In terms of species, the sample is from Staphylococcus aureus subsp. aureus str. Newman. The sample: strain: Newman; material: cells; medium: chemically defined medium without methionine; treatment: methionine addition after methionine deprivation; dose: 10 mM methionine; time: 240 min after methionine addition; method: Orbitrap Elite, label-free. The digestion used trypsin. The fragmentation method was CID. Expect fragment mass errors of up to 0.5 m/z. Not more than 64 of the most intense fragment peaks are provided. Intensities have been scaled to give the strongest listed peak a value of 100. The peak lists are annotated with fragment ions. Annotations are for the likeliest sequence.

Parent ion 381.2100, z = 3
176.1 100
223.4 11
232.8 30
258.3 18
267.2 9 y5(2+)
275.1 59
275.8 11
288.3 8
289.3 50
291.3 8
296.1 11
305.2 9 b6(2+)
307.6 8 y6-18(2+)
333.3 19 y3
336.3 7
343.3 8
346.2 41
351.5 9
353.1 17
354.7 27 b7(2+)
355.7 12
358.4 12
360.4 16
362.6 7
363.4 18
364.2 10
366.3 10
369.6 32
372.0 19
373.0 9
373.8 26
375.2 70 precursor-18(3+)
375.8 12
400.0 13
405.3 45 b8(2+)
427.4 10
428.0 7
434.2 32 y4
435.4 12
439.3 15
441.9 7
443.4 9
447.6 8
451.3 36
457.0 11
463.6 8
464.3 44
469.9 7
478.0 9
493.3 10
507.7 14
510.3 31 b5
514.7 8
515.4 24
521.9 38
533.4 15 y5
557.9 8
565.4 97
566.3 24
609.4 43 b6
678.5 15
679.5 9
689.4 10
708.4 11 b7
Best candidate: HGIAMVVTGTR (0.95)
Formula: C48H84N16O14S
Calculated monoisotopic mass: 1140.6074 Da
Intensity explained: 24%
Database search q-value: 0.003
Order taken from the database: H1-M5, G9-R11